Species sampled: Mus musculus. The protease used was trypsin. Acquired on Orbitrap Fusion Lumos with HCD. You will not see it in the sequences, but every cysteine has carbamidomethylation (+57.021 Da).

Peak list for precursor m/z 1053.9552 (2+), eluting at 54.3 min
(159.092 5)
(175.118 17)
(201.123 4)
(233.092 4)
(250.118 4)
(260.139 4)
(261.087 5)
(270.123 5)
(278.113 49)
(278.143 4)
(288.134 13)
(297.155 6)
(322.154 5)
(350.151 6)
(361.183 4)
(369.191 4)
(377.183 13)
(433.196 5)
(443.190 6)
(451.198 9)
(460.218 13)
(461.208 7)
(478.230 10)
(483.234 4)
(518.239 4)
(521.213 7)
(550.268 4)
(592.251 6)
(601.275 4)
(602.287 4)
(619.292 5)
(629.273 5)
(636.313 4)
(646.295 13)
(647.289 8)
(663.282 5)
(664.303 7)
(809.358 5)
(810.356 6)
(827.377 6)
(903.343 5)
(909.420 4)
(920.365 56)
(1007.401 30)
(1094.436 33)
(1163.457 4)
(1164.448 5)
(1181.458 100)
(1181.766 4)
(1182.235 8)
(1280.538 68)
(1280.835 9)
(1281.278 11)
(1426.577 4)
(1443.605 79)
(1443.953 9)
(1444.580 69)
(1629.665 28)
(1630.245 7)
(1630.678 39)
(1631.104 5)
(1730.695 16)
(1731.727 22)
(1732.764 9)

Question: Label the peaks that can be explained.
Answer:
175.12 → y1
361.18 → y3
521.21 → y4
592.25 → y5
663.28 → y6
920.37 → y8
1007.40 → y9
1094.44 → y10
1181.46 → y11
1280.54 → y12
1443.61 → y13
1629.67 → y14
1730.70 → y15
278.11 → b2
377.18 → b3
478.23 → b4
664.30 → b5
827.38 → b6
903.34 → y8-17
1163.46 → y11-18
1164.45 → y11-17
1426.58 → y13-17
261.09 → b2-17
460.22 → b4-18
461.21 → b4-17
646.30 → b5-18
647.29 → b5-17
809.36 → b6-18
810.36 → b6-17
909.42 → b7-17
250.12 → a2
636.31 → a5
201.12 → int VT
260.14 → int TW-28
270.12 → int TW-18
288.13 → int TW
322.15 → int WY-28
350.15 → int WY
451.20 → int TWY
550.27 → int VTWY
159.09 → imm W
1630.68 → y14 isotope

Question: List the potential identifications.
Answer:
  YNVTWYVSSSPCAACADR | confident, 99%

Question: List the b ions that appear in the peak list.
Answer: b2, b3, b4, b5 and b6.

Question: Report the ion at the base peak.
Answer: m/z 1181.458 = y11; the last 11 residues (SSSPCAACADR), charge 1+.

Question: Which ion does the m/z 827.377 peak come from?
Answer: That's b6 at m/z 827.377, in other words the first 6 residues (YNVTWY), charge 1+.